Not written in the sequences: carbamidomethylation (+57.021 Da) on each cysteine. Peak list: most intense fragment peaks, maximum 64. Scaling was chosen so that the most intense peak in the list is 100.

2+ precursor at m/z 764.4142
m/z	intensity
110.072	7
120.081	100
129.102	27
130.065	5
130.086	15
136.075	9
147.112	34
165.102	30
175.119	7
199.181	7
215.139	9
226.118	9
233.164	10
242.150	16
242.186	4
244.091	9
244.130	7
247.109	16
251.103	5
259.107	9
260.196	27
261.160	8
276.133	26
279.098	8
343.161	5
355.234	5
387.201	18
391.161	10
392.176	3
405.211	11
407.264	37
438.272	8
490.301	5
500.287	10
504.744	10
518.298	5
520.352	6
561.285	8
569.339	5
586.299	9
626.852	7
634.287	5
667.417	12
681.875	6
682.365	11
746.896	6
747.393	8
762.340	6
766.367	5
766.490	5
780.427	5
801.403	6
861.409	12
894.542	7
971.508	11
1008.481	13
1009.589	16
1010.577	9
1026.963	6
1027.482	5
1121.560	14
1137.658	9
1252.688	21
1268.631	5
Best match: FQDKDQVFIFLK
How sure: 99%
Monoisotopic mass: 1526.8133 Da; Precursor mass error: +0.3 ppm; Cleavages seen: 9 of 11; Taxon: Homo sapiens
Assigned peaks: [(120.081, "immonium F"), (407.264, "y3"), (147.112, "y1"), (260.196, "y2"), (129.102, "y1-H2O"), (276.133, "b2"), (1252.688, "y10"), (130.086, "y1-NH3"), (1121.560, "b9"), (1008.481, "b8"), (667.417, "y5"), (861.409, "b7"), (682.365, "b11-H2O(2+)"), (504.744, "b8(2+)"), (391.161, "b3"), (233.164, "internal-FI-CO"), (259.107, "b2-NH3"), (244.091, "internal-QD"), (1137.658, "y9"), (561.285, "b9(2+)"), (261.160, "internal-FI"), (626.852, "y10(2+)"), (894.542, "y7"), (244.130, "internal-DK"), (681.875, "y11-H2O(2+)"), (520.352, "y4"), (762.340, "b6"), (634.287, "b5"), (1268.631, "b10"), (766.490, "y6"), (343.161, "internal-DQV"), (569.339, "y9(2+)"), (242.186, "y2-H2O")]

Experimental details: This sample is of Homo sapiens origin. Sample details: strain: K562; treatment: none (nuclear proteome); extract: nuclear extract, FASP digest; method: label-free, SAX fractionation; fraction: SAX pH 5. Peptides were produced with trypsin as the protease. Fragmentation = HCD.